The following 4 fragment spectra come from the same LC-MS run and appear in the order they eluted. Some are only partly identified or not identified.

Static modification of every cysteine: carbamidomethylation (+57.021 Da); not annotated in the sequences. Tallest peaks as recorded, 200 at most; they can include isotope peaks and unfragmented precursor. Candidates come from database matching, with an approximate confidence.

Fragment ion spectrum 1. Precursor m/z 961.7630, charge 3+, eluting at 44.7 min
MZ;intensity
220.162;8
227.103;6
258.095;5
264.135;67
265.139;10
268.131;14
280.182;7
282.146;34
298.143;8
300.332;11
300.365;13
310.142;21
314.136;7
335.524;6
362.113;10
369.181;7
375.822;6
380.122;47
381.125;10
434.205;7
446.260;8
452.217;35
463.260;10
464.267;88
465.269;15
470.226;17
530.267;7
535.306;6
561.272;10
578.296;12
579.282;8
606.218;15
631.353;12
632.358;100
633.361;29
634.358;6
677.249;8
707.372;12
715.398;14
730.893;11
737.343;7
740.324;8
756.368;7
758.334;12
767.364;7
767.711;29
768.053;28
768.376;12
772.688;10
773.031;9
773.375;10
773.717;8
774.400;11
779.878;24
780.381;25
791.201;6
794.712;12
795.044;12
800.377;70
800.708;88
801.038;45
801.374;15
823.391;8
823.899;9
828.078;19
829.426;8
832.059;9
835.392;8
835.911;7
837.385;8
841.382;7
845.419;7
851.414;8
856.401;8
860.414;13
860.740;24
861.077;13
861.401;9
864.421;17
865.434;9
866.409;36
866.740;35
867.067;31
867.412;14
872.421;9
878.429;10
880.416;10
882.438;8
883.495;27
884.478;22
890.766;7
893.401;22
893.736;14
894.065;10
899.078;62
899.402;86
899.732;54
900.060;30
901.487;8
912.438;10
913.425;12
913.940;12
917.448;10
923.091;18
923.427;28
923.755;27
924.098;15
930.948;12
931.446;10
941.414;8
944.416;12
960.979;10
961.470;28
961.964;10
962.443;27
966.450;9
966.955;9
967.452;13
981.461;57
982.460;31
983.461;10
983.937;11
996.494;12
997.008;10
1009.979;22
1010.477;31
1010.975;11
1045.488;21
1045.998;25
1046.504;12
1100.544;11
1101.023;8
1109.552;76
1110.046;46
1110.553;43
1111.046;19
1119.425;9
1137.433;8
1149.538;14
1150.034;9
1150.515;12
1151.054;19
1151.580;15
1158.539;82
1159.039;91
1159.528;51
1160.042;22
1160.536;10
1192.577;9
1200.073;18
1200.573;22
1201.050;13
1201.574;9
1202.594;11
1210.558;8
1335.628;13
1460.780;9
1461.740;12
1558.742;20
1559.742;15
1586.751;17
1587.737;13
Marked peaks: 280.18 (y_2 +EK(+4.03)); 464.27 (y_4 +PS); 535.31 (y_5 +A); 632.36 (y_6 +P); 981.46 (y_9 +PAT(+79.97)); 1558.74 (y_14); 779.88 (y_14^2+); 823.39 (y_15^2+ +S); 880.42 (y_16^2+ +N); 930.95 (y_17^2+ +T); 966.45 (y_18^2+ +A); 1009.98 (y_19^2+ +S); 1045.49 (y_20^2+ +A); 1158.54 (y_22^2+ +PE); 446.26 (y_4-H2O); 715.40 (y_7-H3PO4); 866.41 (y_8-H2O); 883.50 (y_9-H3PO4); 1460.78 (y_14-H3PO4); 730.89 (y_14-H3PO4^2+); 774.40 (y_15-H3PO4^2+); 996.49 (y_20-H3PO4^2+); 1101.02 (y_21-H2O^2+); 1109.55 (y_22-H3PO4^2+); 1149.54 (y_22-H2O^2+); 1200.07 (y_23-H2O^2+); 268.13 (b_3-H3PO4); 369.18 (b_4-H3PO4); 470.23 (b_5-H3PO4); 767.36 (b_8-H3PO4); 298.14 (internal PEA); 314.14 (internal PSE); 578.30 (internal PCTSK(+4.03)); 465.27 (y_4 M+1); 633.36 (y_6 M+1); 780.38 (y_14^2+ M+1); 823.90 (y_15^2+ M+1); 867.41 (y_8-H2O M+1); 931.45 (y_17^2+ M+1); 966.96 (y_18^2+ M+1); 967.45 (y_18^2+ M+2); 982.46 (y_9 M+1); 983.46 (y_9 M+2); 1010.48 (y_19^2+ M+1); 1010.98 (y_19^2+ M+2); 1046.00 (y_20^2+ M+1); 1046.50 (y_20^2+ M+2); 1110.05 (y_22-H3PO4^2+ M+1); 1110.55 (y_22-H3PO4^2+ M+2); 1111.05 (y_22-H3PO4^2+ M+3); 1150.03 (y_22-H2O^2+ M+1); 1159.04 (y_22^2+ M+1); 1200.57 (y_23-H2O^2+ M+1); 1559.74 (y_14 M+1)
Potential peptides:
1. TS(+79.97)PTTPEASATNSPCTSK(+4.03)PAT(+79.97)PAPSEK(+4.03) (55%)
2. TSPTT(+79.97)PEASATNSPCTSK(+4.03)PAT(+79.97)PAPSEK(+4.03) (25%)
3. T(+79.97)SPTTPEASATNSPCTSK(+4.03)PAT(+79.97)PAPSEK(+4.03) (15%)
Protein: Chromodomain-helicase-DNA-binding protein 3 (CHD3, Q12873)
Residues: 1537-1563
Measured neutral mass: 2882.267 Da

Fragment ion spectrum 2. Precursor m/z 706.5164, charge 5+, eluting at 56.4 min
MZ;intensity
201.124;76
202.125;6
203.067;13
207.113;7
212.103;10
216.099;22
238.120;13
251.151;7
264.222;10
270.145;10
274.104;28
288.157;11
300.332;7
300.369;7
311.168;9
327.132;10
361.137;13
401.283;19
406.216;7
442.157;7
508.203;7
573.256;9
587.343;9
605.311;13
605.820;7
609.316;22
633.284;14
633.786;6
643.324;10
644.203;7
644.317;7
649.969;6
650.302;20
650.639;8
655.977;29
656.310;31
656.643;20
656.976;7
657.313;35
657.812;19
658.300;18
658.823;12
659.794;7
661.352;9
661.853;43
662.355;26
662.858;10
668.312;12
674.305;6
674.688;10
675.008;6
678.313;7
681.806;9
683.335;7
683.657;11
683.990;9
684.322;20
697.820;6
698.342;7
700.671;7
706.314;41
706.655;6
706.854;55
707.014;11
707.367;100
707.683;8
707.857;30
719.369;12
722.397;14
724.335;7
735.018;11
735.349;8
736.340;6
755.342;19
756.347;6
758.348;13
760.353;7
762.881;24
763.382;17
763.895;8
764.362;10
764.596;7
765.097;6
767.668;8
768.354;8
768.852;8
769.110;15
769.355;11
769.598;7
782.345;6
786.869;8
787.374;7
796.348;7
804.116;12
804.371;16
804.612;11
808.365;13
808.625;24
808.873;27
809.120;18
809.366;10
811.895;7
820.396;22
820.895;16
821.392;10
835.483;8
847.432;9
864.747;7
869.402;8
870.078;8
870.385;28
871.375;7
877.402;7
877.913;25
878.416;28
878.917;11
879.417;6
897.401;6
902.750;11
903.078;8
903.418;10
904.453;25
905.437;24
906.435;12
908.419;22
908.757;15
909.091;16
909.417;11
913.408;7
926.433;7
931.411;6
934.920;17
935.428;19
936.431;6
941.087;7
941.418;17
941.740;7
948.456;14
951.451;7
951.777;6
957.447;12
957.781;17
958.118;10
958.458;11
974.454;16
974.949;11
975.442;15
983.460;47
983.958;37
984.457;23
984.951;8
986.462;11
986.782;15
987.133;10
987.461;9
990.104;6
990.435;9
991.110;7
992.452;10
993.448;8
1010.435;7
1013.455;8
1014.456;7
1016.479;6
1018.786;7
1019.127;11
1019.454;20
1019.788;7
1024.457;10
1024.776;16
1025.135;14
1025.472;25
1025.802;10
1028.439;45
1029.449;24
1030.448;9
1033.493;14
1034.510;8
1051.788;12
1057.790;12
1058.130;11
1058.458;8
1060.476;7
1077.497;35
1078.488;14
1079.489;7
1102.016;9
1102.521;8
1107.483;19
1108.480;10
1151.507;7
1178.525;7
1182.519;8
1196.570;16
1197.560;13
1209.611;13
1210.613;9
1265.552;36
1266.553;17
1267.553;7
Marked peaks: 264.22 (y_2 +IK(+4.03)); 401.28 (y_3 +H); 587.34 (y_5 +AD); 948.46 (y_8 +CNS); 1077.50 (y_9 +E); 1209.61 (y_10 +K(+4.03)); 605.31 (y_10^2+); 661.85 (y_11^2+ +I); 719.37 (y_12^2+ +D); 762.88 (y_13^2+ +S); 820.40 (y_14^2+ +D); 877.91 (y_15^2+ +D); 934.92 (y_16^2+ +N); 983.46 (y_17^2+ +P); 655.98 (y_17^3+); 767.67 (y_20^3+ +PGT(+79.97)); 902.75 (y_23^3+ +QR(+6.02)D); 941.09 (y_24^3+ +D); 990.10 (y_25^3+ +F); 201.12 (b_2 +SI); 288.16 (b_3 +S); 1060.48 (y_9-NH3); 811.90 (y_14-NH3^2+); 869.40 (y_15-NH3^2+); 974.45 (y_17-H2O^2+); 1102.02 (y_20-H3PO4^2+); 270.15 (b_3-H2O); 274.10 (internal SAD); 327.13 (internal PND); 361.14 (internal SADS); 406.22 (internal DQR(+6.02)); 442.16 (internal PNDD); 202.13 (b_2 M+1); 656.31 (y_17^3+ M+1); 656.64 (y_17^3+ M+2); 656.98 (y_17^3+ M+3); 662.36 (y_11^2+ M+1); 662.86 (y_11^2+ M+2); 763.38 (y_13^2+ M+1); 820.90 (y_14^2+ M+1); 821.39 (y_14^2+ M+2); 878.42 (y_15^2+ M+1); 878.92 (y_15^2+ M+2); 879.42 (y_15^2+ M+3); 903.08 (y_23^3+ M+1); 903.42 (y_23^3+ M+2); 935.43 (y_16^2+ M+1); 941.42 (y_24^3+ M+1); 974.95 (y_17-H2O^2+ M+1); 975.44 (y_17-H2O^2+ M+2); 983.96 (y_17^2+ M+1); 984.46 (y_17^2+ M+2); 984.95 (y_17^2+ M+3); 990.44 (y_25^3+ M+1); 1102.52 (y_20-H3PO4^2+ M+1); 1210.61 (y_10 M+1)
Potential peptides:
1. SISADSFDQR(+6.02)DPGT(+79.97)PNDDSDIK(+4.03)ECNSADHIK(+4.03) (60%)
2. SISADS(+79.97)FDQR(+6.02)DPGTPNDDSDIK(+4.03)ECNSADHIK(+4.03) (30%)
Protein: B-cell CLL/lymphoma 9 protein (BCL9, O00512)
Residues: 102-132
Measured neutral mass: 3527.546 Da

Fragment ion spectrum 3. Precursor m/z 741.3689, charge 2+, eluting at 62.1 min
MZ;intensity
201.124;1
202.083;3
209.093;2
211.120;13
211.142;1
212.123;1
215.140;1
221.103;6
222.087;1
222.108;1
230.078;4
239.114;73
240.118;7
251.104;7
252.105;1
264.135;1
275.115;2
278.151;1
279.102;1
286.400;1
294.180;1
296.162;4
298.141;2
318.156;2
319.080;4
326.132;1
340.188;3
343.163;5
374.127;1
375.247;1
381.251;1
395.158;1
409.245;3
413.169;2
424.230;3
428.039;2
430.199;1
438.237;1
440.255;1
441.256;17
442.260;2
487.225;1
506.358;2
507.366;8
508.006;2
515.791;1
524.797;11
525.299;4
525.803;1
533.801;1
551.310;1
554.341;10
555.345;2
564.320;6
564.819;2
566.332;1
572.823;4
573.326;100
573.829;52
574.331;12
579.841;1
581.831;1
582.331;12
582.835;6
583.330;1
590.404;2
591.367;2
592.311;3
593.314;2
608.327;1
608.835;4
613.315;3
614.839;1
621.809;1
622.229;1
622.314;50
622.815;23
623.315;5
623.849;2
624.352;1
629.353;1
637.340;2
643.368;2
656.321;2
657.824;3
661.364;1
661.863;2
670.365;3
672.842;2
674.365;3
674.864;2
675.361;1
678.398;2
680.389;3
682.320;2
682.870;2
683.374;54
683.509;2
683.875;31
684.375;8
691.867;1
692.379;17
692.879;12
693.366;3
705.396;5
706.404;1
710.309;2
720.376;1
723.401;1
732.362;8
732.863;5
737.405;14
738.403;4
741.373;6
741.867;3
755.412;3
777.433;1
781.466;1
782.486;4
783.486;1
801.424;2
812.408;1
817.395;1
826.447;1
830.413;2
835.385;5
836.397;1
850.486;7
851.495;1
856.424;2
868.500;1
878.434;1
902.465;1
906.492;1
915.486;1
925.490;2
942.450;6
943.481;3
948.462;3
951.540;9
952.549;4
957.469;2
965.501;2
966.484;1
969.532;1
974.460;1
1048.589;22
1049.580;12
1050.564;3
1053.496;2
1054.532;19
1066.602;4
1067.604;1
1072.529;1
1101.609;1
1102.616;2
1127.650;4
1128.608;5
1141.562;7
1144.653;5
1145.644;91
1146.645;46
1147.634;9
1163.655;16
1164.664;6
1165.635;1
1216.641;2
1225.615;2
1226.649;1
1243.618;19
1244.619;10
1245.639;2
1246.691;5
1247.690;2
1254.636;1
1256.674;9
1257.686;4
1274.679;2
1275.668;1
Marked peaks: 441.26 (y_3 +PYR(+6.02)); 554.34 (y_4 +L); 835.39 (y_7 +GGS(+79.97)); 948.46 (y_8 +I); 1243.62 (y_11 +PPT); 622.31 (y_11^2+); 672.84 (y_12^2+ +T); 239.11 (b_2 +HT); 424.23 (y_3-NH3); 680.39 (y_6-H3PO4); 737.41 (y_7-H3PO4); 850.49 (y_8-H3PO4); 951.54 (y_9-H3PO4); 1048.59 (y_10-H3PO4); 524.80 (y_10-H3PO4^2+); 1145.64 (y_11-H3PO4); 1225.62 (y_11-H2O); 573.33 (y_11-H3PO4^2+); 1246.69 (y_12-H3PO4); 623.85 (y_12-H3PO4^2+); 221.10 (b_2-H2O); 318.16 (b_3-H2O); 830.41 (b_9-H3PO4); 211.12 (a_2); 692.38 (precursor-H3PO4^2+); 732.36 (precursor-H2O^2+); 215.14 (internal TI); 278.15 (internal TPP-H2O); 296.16 (internal TPP); 409.25 (internal PPTI); 212.12 (a_2 M+1); 222.11 (b_2-H2O M+1); 240.12 (b_2 M+1); 442.26 (y_3 M+1); 525.30 (y_10-H3PO4^2+ M+1); 525.80 (y_10-H3PO4^2+ M+2); 555.35 (y_4 M+1); 573.83 (y_11-H3PO4^2+ M+1); 574.33 (y_11-H3PO4^2+ M+2); 622.82 (y_11^2+ M+1); 623.32 (y_11^2+ M+2); 624.35 (y_12-H3PO4^2+ M+1); 692.88 (precursor-H3PO4^2+ M+1); 732.86 (precursor-H2O^2+ M+1); 738.40 (y_7-H3PO4 M+1); 851.50 (y_8-H3PO4 M+1); 952.55 (y_9-H3PO4 M+1); 1146.65 (y_11-H3PO4 M+1); 1244.62 (y_11 M+1); 1247.69 (y_12-H3PO4 M+1)
Potential peptides:
1. HTPPTIGGS(+79.97)LPYR(+6.02) (99%)
Molecular formula: C57[13C]6H99N18O21P
Explained intensity: 62%
Protein: Abl interactor 2 (ABI2, Q9NYB9)
Residues: 360-372
Measured neutral mass: 1480.723 Da

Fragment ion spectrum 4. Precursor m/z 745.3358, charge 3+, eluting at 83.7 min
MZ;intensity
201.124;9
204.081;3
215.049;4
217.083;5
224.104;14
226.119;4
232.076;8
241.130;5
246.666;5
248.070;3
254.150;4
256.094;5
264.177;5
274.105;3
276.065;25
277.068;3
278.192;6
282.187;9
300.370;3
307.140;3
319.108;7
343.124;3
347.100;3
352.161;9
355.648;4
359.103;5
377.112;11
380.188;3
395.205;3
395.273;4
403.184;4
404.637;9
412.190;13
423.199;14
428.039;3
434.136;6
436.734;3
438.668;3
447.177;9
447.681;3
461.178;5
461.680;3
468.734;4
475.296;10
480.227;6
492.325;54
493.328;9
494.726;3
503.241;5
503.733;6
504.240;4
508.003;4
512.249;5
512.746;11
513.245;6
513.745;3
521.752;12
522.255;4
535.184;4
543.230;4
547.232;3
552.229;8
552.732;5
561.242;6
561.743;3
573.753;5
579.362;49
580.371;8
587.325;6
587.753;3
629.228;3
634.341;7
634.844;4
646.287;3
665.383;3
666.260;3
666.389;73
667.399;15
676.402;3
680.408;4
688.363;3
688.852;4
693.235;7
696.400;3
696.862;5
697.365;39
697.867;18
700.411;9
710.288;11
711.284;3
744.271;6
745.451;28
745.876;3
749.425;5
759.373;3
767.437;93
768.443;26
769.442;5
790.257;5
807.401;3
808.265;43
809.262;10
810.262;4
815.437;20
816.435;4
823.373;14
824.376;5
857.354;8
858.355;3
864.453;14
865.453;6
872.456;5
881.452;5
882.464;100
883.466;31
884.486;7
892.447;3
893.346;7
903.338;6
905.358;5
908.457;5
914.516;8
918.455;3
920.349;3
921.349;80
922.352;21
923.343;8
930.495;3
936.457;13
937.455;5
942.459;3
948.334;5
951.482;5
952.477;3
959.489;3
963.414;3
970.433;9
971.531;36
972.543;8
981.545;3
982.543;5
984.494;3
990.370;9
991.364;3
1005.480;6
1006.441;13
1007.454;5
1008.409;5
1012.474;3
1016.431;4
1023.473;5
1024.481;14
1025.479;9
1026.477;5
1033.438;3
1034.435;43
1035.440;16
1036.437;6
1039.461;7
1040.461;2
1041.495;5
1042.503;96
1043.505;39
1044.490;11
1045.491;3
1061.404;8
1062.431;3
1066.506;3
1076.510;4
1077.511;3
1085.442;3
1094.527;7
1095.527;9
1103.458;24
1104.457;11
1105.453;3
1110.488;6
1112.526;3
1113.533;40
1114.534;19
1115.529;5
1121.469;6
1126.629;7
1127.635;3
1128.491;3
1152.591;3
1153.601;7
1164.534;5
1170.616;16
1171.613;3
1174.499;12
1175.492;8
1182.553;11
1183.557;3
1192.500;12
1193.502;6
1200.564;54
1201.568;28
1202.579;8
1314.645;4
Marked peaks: 282.19 (y_2 +TR(+6.02)); 395.27 (y_3 +L); 492.33 (y_4 +P); 246.67 (y_4^2+); 579.36 (y_5 +S); 666.39 (y_6 +S); 767.44 (y_7 +T); 882.46 (y_8 +D); 1042.50 (y_9 +C); 521.75 (y_9^2+); 1113.53 (y_10 +A); 1200.56 (y_11 +S); 264.18 (b_2 +TR(+6.02)); 693.24 (b_5 +S(+79.97)M(+15.99)D); 808.27 (b_6 +D); 404.64 (b_6^2+); 921.35 (b_7 +L); 461.18 (b_7^2+); 1034.44 (b_8 +L); 1121.47 (b_9 +S); 561.24 (b_9^2+); 1192.50 (b_10 +A); 475.30 (y_4-NH3); 749.43 (y_7-H2O); 864.45 (y_8-H2O); 1024.48 (y_9-H2O); 512.75 (y_9-H2O^2+); 1095.53 (y_10-H2O); 1182.55 (y_11-H2O); 710.29 (b_6-H3PO4); 744.27 (b_6-CH4SO); 790.26 (b_6-H2O); 355.65 (b_6-H3PO4^2+); 823.37 (b_7-H3PO4); 857.35 (b_7-CH4SO); 903.34 (b_7-H2O); 412.19 (b_7-H3PO4^2+); 936.46 (b_8-H3PO4); 970.43 (b_8-CH4SO); 1016.43 (b_8-H2O); 468.73 (b_8-H3PO4^2+); 1103.46 (b_9-H2O); 512.25 (b_9-H3PO4^2+); 552.23 (b_9-H2O^2+); 1094.53 (b_10-H3PO4); 1174.50 (b_10-H2O); 587.75 (b_10-H2O^2+); 403.18 (a_3); 1006.44 (a_8); 201.12 (internal LS); 204.08 (internal AC-CO); 217.08 (internal DT); 232.08 (internal AC); 248.07 (internal CD-CO); 276.07 (internal CD); 319.11 (internal SAC); 347.10 (internal ACD); 359.10 (internal CDT-H2O); 377.11 (internal CDT); 434.14 (internal SACD); 277.07 (internal CD M+1); 461.68 (b_7^2+ M+1); 493.33 (y_4 M+1); 513.25 (y_9-H2O^2+ M+1); 513.75 (y_9-H2O^2+ M+2); 522.26 (y_9^2+ M+1); 552.73 (b_9-H2O^2+ M+1); 561.74 (b_9^2+ M+1); 667.40 (y_6 M+1); 768.44 (y_7 M+1); 769.44 (y_7 M+2); 809.26 (b_6 M+1); 810.26 (b_6 M+2); 824.38 (b_7-H3PO4 M+1); 858.36 (b_7-CH4SO M+1); 865.45 (y_8-H2O M+1); 883.47 (y_8 M+1); 922.35 (b_7 M+1); 937.46 (b_8-H3PO4 M+1); 1025.48 (y_9-H2O M+1); 1026.48 (y_9-H2O M+2); 1035.44 (b_8 M+1); 1036.44 (b_8 M+2); 1043.51 (y_9 M+1); 1104.46 (b_9-H2O M+1); 1105.45 (b_9-H2O M+2); 1114.53 (y_10 M+1); 1115.53 (y_10 M+2); 1183.56 (y_11-H2O M+1); 1193.50 (b_10 M+1); 1201.57 (y_11 M+1); 1202.58 (y_11 M+2)
Potential peptides:
1. TR(+6.02)S(+79.97)M(+15.99)DDLLSACDTSSPLTR(+6.02) (98%)
Molecular formula: C72[13C]12H145N26O38PS2
Explained intensity: 70%
Protein: Phosphatidylinositol-3,5-bisphosphate 3-phosphatase MTMR4 (MTMR4, Q9NYA4)
Residues: 608-626
Measured neutral mass: 2232.986 Da

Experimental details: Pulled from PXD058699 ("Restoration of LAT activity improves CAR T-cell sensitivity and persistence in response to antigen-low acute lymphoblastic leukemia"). The sample under study is from Homo sapiens. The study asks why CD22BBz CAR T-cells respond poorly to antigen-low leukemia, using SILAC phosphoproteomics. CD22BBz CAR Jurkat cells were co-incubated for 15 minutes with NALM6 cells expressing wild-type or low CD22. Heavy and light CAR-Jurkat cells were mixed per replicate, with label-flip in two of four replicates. The protease here was trypsin. Acquisition: HCD on Q Exactive HF-X.